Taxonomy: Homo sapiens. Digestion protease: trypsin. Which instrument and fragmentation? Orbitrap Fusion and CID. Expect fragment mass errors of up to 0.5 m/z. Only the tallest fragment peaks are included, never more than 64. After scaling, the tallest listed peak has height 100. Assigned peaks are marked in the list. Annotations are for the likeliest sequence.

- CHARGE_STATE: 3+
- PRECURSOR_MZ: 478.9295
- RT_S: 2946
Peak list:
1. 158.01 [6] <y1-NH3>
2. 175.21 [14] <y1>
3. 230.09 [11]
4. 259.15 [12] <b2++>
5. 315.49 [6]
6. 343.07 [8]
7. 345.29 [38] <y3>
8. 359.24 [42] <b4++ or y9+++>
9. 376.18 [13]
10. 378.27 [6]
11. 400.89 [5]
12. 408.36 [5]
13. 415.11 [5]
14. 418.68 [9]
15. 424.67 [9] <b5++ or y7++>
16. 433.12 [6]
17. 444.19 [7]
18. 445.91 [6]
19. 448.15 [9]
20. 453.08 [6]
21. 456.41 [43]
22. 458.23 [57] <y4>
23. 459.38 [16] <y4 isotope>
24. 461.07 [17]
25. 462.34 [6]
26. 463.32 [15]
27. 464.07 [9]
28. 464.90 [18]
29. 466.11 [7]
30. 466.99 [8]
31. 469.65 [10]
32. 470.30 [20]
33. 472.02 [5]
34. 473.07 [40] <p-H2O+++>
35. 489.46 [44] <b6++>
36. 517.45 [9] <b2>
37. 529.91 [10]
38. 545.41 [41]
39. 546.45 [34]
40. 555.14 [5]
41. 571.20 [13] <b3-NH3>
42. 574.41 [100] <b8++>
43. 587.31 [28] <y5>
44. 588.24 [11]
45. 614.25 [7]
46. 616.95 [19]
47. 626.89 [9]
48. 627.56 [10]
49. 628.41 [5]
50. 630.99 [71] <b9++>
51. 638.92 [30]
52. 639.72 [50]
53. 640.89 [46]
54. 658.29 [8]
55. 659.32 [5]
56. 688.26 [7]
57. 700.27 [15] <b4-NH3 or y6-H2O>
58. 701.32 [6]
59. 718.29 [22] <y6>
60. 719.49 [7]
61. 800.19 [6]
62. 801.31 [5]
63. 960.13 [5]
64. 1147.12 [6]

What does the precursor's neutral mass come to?
1433.767 Da, which is the difference m/z − 1.00728 multiplied by 3.

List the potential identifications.
1. [TMT6plex]-MRAEMELGLR (0.99)

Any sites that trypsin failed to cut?
After R2; 1 in total.